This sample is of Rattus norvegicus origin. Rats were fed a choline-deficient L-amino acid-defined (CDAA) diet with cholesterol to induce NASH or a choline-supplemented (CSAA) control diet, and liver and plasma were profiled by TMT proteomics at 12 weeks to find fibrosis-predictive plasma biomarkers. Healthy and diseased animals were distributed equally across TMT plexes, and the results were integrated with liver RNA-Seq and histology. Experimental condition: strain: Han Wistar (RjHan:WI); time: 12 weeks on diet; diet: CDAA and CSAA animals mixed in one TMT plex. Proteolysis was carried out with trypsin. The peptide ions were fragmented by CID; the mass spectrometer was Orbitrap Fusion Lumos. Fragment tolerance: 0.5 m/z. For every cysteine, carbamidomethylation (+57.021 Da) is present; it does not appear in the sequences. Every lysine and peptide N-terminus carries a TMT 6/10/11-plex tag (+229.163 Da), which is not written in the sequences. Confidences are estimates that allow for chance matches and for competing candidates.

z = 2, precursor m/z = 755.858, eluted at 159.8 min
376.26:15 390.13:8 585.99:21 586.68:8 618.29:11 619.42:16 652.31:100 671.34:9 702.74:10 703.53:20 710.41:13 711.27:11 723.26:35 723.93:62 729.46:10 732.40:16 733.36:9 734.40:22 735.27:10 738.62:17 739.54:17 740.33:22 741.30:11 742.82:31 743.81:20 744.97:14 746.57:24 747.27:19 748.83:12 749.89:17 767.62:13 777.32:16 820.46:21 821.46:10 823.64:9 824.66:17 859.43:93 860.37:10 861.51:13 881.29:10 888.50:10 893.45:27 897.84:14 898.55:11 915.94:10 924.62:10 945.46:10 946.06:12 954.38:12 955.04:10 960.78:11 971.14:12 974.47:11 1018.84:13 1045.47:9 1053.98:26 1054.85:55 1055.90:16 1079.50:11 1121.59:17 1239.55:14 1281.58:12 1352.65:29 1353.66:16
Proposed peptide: CFDIQWCPR (99%)
PTMs: only the fixed ones
Elemental formula: C64[13C]4H100N17[15N]O17S2
Monoisotopic mass: 1509.7060 Da
Bond coverage: 6 of 8
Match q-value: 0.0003
From protein: Protein transport protein Sec31A (Sec31a, Q9Z2Q1)
Location: 306-314
Neutral mass: 1509.701 Da
Peptide ends: one end was not made by the enzyme
Fragment annotation:
390.13 b1
618.29 y4
652.31 b3
859.43 y6
860.37 y6 isotope
893.45 b5
974.47 y7
1079.50 b6
1121.59 y8
1239.55 b7